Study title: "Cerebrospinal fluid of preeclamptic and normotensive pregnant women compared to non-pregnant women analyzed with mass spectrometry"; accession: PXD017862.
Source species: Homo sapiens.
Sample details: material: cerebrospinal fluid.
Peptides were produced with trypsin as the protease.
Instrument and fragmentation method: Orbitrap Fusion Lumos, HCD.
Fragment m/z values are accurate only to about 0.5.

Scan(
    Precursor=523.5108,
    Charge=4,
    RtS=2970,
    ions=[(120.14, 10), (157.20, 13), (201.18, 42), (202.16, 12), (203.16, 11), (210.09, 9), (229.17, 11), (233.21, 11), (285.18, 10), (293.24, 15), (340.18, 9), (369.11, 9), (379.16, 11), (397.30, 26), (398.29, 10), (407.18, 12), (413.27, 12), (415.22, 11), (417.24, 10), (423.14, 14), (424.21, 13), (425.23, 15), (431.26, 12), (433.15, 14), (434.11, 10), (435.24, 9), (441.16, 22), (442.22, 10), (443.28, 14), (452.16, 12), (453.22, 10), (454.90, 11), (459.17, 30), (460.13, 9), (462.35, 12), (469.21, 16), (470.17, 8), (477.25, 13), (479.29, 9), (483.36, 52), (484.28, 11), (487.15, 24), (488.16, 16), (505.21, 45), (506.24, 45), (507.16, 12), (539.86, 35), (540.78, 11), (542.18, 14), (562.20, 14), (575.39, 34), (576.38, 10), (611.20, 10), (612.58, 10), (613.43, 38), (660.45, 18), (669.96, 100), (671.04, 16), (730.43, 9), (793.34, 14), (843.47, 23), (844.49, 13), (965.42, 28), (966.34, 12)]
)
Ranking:
#1 IFFHLNAVALGDGGHYTCR [99%]
Elemental formula: C95H139N27O25S
Theoretical neutral mass: 2090.0156 Da
Precursor error: -0.7 ppm
Cleavages seen: 9 of 18
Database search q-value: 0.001
Taxon: Homo sapiens
Order not shown by the fragments: I1-N6, G13-H15, T17-R19
Fragment assignments:
379.16 y3
542.18 y4
793.34 y7
397.30 y7^2
454.90 y8^2
965.42 y9
483.36 y9^2
539.86 y10^2
575.39 y11^2
660.45 y13^2
843.47 b7
233.21 a2
120.14 imm F
844.49 b7 13C
966.34 y9 13C